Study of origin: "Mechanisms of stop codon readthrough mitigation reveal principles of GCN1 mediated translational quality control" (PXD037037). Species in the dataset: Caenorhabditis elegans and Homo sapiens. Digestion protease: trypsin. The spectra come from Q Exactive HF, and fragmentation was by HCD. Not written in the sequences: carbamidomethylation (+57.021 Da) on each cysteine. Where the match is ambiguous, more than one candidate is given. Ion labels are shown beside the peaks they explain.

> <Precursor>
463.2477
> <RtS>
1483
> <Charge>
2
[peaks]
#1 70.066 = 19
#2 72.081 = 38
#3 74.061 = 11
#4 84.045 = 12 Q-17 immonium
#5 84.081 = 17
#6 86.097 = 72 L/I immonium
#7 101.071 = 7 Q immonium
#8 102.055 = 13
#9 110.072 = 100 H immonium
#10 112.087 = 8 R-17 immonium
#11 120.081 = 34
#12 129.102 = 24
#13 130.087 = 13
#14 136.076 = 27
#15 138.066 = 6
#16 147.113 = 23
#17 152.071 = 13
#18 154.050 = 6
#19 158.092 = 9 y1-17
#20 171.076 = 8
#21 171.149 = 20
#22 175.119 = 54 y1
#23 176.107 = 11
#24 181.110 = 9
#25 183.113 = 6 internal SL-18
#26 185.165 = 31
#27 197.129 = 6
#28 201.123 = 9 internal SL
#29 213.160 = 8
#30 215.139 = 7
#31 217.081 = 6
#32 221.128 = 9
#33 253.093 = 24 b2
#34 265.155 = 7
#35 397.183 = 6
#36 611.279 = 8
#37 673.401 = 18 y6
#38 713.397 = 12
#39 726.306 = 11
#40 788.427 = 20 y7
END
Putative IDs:
1. HDSLLGQR (confidence 90%)
Chemical formula: C38H64N14O13
Calculated mass: 924.4777 Da
Matched intensity: 46%
Bond coverage: 3 of 7
Protein match: Tetratricopeptide repeat protein 38 (CELE_Y54G11A.7, Q9XW01)
Protein's organism: Caenorhabditis elegans
Observed mass: 924.481 Da